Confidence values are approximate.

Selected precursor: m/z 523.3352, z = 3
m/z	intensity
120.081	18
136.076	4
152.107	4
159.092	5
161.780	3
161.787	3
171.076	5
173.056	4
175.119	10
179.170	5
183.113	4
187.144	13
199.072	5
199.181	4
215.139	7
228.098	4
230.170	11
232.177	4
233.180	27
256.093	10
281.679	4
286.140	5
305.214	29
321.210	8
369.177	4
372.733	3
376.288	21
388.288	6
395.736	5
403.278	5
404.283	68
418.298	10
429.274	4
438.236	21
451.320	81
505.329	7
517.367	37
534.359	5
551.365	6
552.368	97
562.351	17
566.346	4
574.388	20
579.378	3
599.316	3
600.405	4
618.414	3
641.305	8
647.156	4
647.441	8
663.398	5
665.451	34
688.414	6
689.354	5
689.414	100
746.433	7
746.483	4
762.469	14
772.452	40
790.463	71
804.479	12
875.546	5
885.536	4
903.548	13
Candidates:
  [+304.2071]-VLGDTLLTK[+304.2071] (confidence 0.99)
Precursor mass error: -0.3 ppm | Cleavages seen: 8 of 8 | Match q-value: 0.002 | From protein: 1-phosphatidylinositol 4,5-bisphosphate phosphodiesterase gamma-1 (PLCG1, P19174) | Residues: 432-440 | Precursor neutral mass: 1566.984 Da | Order taken from the database: none
Assignments: 689.41 b4, 552.37 y2, 451.32 y1, 790.46 b5, 404.28 b1, 772.45 b5-H2O, 517.37 b2, 665.45 y3, 305.21 whole tag, 376.29 a1, 574.39 b3, 762.47 a5, 903.55 b6, 187.14 internal TL-CO, 647.44 y3-H2O, 215.14 internal TL, 875.55 a6, 534.36 y2-H2O, 286.14 internal LGD, 885.54 b6-H2O, 173.06 internal GD

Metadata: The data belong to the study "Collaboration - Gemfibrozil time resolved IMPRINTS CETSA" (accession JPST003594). The biological material was derived from Homo sapiens. Sample details: strain: PC3; fraction: 17. Digestion was done with trypsin. For these measurements the instrument was Q Exactive and fragmentation was done by HCD.